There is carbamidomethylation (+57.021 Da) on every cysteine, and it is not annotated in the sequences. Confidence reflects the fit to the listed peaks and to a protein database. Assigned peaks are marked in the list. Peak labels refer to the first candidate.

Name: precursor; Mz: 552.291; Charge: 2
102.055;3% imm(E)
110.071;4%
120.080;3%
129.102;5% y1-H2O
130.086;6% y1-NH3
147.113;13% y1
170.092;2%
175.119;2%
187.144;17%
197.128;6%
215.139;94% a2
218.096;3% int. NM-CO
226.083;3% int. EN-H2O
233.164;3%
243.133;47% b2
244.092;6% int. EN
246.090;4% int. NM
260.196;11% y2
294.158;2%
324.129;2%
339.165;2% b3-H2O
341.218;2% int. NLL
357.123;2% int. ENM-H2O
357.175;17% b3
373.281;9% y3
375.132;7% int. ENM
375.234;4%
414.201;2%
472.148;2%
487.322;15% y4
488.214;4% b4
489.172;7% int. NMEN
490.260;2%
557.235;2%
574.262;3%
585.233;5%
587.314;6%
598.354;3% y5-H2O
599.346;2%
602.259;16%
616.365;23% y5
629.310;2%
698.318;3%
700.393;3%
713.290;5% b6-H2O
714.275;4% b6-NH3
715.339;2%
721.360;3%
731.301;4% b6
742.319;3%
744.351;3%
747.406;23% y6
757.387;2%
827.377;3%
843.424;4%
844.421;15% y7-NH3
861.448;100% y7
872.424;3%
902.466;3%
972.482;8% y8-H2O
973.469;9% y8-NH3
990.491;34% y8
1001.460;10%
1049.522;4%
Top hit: LENMENLLK
Probability correct: 0.99
Modifications: none
Elemental formula: C47H82N12O16S

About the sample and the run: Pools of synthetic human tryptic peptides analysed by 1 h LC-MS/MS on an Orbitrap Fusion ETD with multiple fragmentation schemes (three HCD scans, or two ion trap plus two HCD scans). Method used for fragmentation: HCD. These are synthetic peptides, not a digest.